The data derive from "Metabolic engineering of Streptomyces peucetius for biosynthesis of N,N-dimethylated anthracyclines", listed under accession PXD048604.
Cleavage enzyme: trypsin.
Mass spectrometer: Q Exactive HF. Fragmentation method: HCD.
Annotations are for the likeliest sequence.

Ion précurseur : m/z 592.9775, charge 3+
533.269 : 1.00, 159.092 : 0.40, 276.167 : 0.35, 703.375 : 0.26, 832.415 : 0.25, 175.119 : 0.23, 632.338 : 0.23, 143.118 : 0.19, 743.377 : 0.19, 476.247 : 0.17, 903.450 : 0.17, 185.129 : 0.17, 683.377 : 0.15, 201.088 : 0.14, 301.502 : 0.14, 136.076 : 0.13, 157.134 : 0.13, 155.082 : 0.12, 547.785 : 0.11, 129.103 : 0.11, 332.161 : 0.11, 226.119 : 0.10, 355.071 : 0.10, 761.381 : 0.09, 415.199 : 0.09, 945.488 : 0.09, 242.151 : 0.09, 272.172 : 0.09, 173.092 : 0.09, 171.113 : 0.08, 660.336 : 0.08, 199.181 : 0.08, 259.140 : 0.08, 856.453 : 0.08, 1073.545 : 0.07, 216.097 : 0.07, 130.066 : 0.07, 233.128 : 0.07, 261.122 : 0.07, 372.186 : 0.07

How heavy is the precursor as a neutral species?
Take the m/z, subtract 1.00728, multiply what remains by 3, and you get 1775.911 Da.

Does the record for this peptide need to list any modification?
No modification to report.

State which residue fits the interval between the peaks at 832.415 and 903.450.
The spacing comes out at 71.035. That corresponds to alanine (A), residue mass 71.037.

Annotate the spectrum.
* 136.076 = imm(Y)
* 143.118 = int(AV-CO)
* 155.082 = int(AT-H2O)
* 157.134 = a2
* 171.113 = int(AV)
* 173.092 = int(AT)
* 175.119 = y1
* 185.129 = b2
* 201.088 = int(AE)
* 216.097 = int(AGS)
* 233.128 = int(PY-CO)
* 242.151 = b3
* 259.140 = y2-NH3
* 261.122 = int(PY)
* 276.167 = y2
* 332.161 = int(PYA)
* 476.247 = y4
* 533.269 = y5
* 632.338 = y6
* 660.336 = b7
* 703.375 = y7
* 743.377 = b8-H2O
* 761.381 = b8
* 832.415 = y8
* 856.453 = b9-H2O
* 903.450 = y9

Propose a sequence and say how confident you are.
LAGSPYATLAEAVGAETR, 99%

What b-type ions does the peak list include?
b2, b3, b7 and b8.